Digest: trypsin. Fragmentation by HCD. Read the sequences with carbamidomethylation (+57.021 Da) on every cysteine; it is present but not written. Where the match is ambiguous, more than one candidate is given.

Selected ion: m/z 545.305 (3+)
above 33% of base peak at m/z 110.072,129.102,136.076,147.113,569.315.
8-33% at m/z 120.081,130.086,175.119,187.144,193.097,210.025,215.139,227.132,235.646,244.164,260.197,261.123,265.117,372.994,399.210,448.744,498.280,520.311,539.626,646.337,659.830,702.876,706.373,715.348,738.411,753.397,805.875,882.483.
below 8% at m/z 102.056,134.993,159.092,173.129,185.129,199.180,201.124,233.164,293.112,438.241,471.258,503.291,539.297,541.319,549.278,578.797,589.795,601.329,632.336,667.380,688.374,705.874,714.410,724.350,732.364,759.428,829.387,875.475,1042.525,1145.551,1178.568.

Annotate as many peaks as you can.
[(110.07, "H immonium"), (120.08, "F immonium"), (129.10, "y1-H2O"), (130.09, "y1-NH3"), (136.08, "Y immonium"), (147.11, "y1"), (173.13, "int(LS-CO)"), (187.14, "int(TL-CO)"), (201.12, "int(LS)"), (215.14, "int(TL)"), (260.20, "y2"), (261.12, "int(PY)"), (438.24, "y7^2+"), (448.74, "b8^2+"), (503.29, "y4-NH3"), (520.31, "y4"), (539.30, "precursor-H2O^3+"), (539.63, "precursor-NH3^3+"), (549.28, "b10-NH3^2+"), (589.80, "y10^2+"), (646.34, "y11^2+"), (667.38, "y5"), (702.88, "y12^2+"), (738.41, "y6"), (753.40, "y13^2+"), (759.43, "b7"), (875.48, "y7"), (1178.57, "y10")]

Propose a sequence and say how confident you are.
KTLLSTDHAFPYIK (0.99)

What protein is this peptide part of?
Dedicator of cytokinesis protein 6 (DOCK6, Q96HP0), residues 1873 to 1886.